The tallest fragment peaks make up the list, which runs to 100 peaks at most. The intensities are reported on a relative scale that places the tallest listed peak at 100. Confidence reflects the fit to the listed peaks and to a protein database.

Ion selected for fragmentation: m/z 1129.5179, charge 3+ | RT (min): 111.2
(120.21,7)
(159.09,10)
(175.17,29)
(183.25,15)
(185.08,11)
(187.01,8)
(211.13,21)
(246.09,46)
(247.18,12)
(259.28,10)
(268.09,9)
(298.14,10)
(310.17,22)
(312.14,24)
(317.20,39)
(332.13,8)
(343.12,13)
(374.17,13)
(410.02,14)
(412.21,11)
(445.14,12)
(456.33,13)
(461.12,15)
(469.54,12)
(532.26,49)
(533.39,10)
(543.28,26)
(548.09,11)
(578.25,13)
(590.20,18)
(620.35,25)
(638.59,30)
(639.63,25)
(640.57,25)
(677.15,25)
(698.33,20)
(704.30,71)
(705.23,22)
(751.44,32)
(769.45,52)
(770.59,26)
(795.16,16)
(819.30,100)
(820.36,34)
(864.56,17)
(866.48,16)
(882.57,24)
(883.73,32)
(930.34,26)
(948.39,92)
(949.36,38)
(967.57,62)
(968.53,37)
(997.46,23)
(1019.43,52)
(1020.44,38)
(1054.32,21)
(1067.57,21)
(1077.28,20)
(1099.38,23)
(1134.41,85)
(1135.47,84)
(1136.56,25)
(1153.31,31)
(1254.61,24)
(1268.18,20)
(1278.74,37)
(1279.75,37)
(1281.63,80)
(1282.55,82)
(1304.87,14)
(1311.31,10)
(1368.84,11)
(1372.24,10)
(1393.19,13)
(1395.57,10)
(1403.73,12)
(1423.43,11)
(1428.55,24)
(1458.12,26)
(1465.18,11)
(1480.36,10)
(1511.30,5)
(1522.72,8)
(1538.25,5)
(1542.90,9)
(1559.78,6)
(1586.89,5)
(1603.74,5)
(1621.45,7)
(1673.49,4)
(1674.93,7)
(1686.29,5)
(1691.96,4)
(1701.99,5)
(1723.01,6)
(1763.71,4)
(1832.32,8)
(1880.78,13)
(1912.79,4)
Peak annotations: 175.17 (y_1); 246.09 (y_2); 317.20 (y_3); 159.09 (y_3(2+)); 445.14 (y_4); 532.26 (y_5); 704.30 (y_7); 819.30 (y_8); 948.39 (y_9); 1019.43 (y_10); 1134.41 (y_11); 1281.63 (y_12); 1428.55 (y_13); 185.08 (b_2); 298.14 (b_3); 456.33 (b_5); 543.28 (b_6); 769.45 (b_8); 882.57 (b_9); 997.46 (b_10); 1282.55 (b_13); 930.34 (y_9-18); 751.44 (b_8-18); 864.56 (b_9-18); 120.21 (imm(F)); 533.39 (y_5 isotope); 705.23 (y_7 isotope); 770.59 (b_8 isotope); 820.36 (y_8 isotope); 949.36 (y_9 isotope); 1020.44 (y_10 isotope)
Leading candidate: ALLGTSLLLDGVESESDEEFFDAEDGDSQAAR
Assignment confidence: 99%
Alternative assignments: none close
Mods: none
Calculated monoisotopic mass: 3385.5321 Da
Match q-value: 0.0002
Protein match: Intermembrane lipid transfer protein VPS13C (Vps13c, Q8BX70)
Protein's organism: Mus musculus
Neutral mass: 3385.532 Da

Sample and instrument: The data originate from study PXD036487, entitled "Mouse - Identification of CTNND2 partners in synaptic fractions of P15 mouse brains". Species of origin: Mus musculus. Conditions of this sample: strain: Swiss; material: brain synaptic membrane fraction; time: postnatal day 15. The digestion used trypsin. Instrument and fragmentation method: Orbitrap Fusion, HCD. Fragment tolerance: 0.5 m/z.